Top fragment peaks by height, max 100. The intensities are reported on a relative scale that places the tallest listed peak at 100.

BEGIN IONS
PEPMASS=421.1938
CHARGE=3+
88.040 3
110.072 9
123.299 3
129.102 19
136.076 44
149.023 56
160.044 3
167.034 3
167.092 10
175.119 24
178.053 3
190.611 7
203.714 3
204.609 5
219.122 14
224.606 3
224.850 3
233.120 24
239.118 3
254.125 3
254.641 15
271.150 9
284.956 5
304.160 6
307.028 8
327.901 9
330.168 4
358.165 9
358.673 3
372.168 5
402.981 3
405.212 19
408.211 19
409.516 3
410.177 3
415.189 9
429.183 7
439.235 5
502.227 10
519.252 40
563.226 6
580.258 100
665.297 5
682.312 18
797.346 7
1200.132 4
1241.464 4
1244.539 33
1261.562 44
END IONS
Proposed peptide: NRHD(cam)YNTER
Estimated confidence: uncertain
Also possible: NRH(cam)DYNTER (outside chance)
Localization is not certain.
Observed mass: 1260.560 Da
Identified fragments under the best match: 580.26 is b4 | 136.08 is immonium Y | 1261.56 is precursor | 519.25 is y4 | 175.12 is y1 | 405.21 is y3 | 408.21 is b3 | 682.31 is y5 | 502.23 is y4-NH3 | 271.15 is b2 | 110.07 is immonium H | 415.19 is precursor-H2O³⁺ | 429.18 is b6²⁺ | 304.16 is y2 | 563.23 is b4-NH3 | 665.30 is y5-NH3 | 204.61 is b3²⁺ | 372.17 is b5²⁺ | 254.13 is b2-NH3

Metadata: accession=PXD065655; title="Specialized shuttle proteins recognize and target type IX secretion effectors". Source species: Flavobacterium johnsoniae. Sample details: strain: CJ1827 (streptomycin-resistant derivative of ATCC 17061); material: cell lysate; medium: Casitone Yeast Extract (CYE); extract: anti-GFP co-immunoprecipitation after DSSO cross-linking. Cleavage enzyme: trypsin. Instrument of acquisition: Q Exactive Plus. Peaks come from MaxQuant's processed lists, in which most multiply charged fragments are given as 1+.